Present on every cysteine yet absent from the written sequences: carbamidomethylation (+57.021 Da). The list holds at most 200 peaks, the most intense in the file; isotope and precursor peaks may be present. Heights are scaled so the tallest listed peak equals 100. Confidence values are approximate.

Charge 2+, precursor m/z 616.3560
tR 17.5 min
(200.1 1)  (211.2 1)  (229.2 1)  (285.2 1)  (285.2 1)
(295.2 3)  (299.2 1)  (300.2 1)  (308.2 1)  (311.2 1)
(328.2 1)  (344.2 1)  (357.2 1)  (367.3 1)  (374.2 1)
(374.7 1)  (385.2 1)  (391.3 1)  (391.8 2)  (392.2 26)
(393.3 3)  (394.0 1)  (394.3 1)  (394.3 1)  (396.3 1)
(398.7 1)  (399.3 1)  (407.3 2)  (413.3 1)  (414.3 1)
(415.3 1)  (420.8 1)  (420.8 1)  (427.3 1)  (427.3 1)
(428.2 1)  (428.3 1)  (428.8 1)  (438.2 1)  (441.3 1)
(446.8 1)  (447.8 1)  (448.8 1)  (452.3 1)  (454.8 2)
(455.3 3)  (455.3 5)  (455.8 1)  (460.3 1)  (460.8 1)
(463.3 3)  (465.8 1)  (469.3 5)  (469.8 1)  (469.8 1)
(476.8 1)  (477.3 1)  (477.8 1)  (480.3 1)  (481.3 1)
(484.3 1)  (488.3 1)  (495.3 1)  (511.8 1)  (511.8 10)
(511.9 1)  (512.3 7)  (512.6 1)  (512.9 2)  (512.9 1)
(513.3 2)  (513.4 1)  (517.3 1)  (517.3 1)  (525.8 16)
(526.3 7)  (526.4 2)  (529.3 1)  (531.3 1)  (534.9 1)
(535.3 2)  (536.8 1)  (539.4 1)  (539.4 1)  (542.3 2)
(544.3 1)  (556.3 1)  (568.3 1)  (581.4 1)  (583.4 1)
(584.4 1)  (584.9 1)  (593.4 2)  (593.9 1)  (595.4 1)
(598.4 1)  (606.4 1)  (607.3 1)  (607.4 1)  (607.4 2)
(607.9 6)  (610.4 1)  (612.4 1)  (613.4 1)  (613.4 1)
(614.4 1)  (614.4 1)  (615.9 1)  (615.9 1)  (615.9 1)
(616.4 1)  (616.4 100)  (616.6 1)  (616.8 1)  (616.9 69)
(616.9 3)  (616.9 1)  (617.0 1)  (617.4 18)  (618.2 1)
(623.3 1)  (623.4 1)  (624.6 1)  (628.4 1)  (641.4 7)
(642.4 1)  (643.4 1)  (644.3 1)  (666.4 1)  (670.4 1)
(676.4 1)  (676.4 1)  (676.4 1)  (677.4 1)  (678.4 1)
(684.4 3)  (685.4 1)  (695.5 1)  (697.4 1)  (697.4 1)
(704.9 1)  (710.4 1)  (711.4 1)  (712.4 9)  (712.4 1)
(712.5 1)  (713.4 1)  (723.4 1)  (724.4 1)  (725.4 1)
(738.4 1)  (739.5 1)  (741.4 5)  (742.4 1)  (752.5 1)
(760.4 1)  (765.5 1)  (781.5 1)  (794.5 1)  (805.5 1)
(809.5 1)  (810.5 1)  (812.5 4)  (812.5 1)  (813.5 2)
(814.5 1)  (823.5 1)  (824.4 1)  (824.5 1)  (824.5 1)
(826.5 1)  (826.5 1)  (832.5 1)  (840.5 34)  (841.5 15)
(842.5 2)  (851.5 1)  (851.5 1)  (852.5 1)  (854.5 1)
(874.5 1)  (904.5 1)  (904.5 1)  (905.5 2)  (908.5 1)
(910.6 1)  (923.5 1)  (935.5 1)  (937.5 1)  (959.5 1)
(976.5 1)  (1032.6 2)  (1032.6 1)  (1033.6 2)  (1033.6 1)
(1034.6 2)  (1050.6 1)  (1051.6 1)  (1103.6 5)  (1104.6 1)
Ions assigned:
200.1  b2
295.2  y2
311.2  b4-NH3
328.2  b4
392.2  y3
393.3  y3 13C
427.3  b5
469.3  b10 2+
525.8  b11 2+
556.3  b6
666.4  b7-H2O
676.4  y6
677.4  y6 13C
684.4  b7
685.4  b7 13C
723.4  b8-H2O
724.4  b8-H2O 13C
741.4  b8
742.4  b8 13C
805.5  y7
812.5  a9
823.5  b9-NH3
824.4  b9-NH3 13C
840.5  b9
841.5  b9 13C
904.5  y8
1050.6  b11
1051.6  b11 13C
1103.6  y11
1104.6  y11 13C
ID: KAGAVEKGVPLY
Chance of being right: 99%
Molecular formula: C57H94N14O16 | Calculated mass: 1230.6972 Da | Precursor mass error: +0.2 ppm | Intensity explained: 26% | Backbone bonds with an ion: 10 of 11 | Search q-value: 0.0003 | Species: Homo sapiens | Neutral mass: 1230.697 Da | Specificity: one end was not made by the enzyme | Order not fixed by the main ion series: G3-A4

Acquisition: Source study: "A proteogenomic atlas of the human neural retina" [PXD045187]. In terms of species, the sample is from Homo sapiens. Experimental condition: material: neural retina; clinical group: healthy (no visual impairment). Protease for the digest: chymotrypsin. MS instrument: timsTOF Pro 2. Fragment m/z values are accurate only to about 0.5.